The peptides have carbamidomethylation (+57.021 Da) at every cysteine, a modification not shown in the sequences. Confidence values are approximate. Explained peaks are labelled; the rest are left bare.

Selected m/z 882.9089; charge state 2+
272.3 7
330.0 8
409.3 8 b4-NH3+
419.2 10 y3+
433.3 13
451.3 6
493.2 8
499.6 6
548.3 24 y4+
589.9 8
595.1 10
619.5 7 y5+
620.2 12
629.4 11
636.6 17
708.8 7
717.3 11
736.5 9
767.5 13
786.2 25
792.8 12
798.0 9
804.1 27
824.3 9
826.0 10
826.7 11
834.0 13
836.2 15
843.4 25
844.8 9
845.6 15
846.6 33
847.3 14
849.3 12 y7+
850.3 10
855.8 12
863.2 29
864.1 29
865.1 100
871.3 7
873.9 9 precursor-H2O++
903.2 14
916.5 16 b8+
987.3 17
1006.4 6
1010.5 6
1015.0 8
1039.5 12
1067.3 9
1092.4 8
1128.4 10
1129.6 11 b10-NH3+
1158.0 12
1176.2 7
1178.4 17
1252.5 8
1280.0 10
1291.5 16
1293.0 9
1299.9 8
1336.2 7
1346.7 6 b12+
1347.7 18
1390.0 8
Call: (pyro)-QNSLLETFTEAEPM(ox)R
How sure: 90%
Elemental formula: C75H117N19O28S
Calculated monoisotopic mass: 1763.8036 Da
Mass error: -0.2 ppm
Intensity explained: 12%
Bonds covered: 4 of 14
From protein: Proteasome subunit beta (KP509_24G046300, A0A8T2RW87)
Protein positions: 220-234
Organism: Ceratopteris richardii
Precursor neutral mass: 1763.803 Da
Residues whose order the peaks leave open: Q1-F8, T9-E10, P13-R15

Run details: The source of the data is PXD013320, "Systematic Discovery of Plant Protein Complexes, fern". Sample origin: Ceratopteris richardii. Enzyme used for proteolysis: trypsin. Tandem mass spectra were obtained on Orbitrap Fusion. MS2 resolution: low (0.5 m/z tolerance).